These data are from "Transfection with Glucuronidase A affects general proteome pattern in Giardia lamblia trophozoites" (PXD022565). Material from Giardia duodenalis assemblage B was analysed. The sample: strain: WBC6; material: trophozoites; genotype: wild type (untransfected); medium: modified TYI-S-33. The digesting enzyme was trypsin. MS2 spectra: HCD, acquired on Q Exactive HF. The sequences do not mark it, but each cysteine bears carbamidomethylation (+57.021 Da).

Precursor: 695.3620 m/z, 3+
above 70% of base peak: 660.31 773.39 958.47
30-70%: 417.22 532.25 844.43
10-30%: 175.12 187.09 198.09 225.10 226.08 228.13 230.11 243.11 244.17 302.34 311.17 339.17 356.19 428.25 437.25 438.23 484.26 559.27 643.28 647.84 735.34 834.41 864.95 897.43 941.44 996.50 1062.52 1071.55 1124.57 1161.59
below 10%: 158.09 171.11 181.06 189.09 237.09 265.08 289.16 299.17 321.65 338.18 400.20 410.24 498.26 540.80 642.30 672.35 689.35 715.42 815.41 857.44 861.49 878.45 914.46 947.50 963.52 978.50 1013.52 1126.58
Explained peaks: 175.12 y1 | 289.16 y2 | 417.22 y3 | 532.25 y4 | 660.31 y5 | 773.39 y6 | 844.43 y7 | 958.47 y8 | 1071.55 y9 | 815.41 y14^2 | 864.95 y15^2 | 243.11 b2 | 356.19 b3 | 914.46 b8 | 1013.52 b9 | 158.09 y1-NH3 | 400.20 y3-NH3 | 642.30 y5-H2O | 643.28 y5-NH3 | 321.65 y5-H2O^2 | 941.44 y8-NH3 | 225.10 b2-H2O | 226.08 b2-NH3 | 338.18 b3-H2O | 339.17 b3-NH3 | 437.25 b4-H2O | 438.23 b4-NH3 | 897.43 b8-NH3 | 996.50 b9-NH3 | 498.26 b9-H2O^2 | 647.84 b12-NH3^2 | 689.35 parent-H2O^3 | 228.13 internal NI | 299.17 internal LNA
Matches:
  QNIVSKDEVLNALQDQNR, 0.99
Modified residues: none
Calculated mass: 2083.0658 Da
Backbone bonds with an ion: 13 of 17
Source protein: Protein 21.1 (QR46_0232, A0A132P0C5)
Residues: 381-398
Protein's organism: Giardia duodenalis
Order not fixed by the main ion series: Q1-N2, S5-E8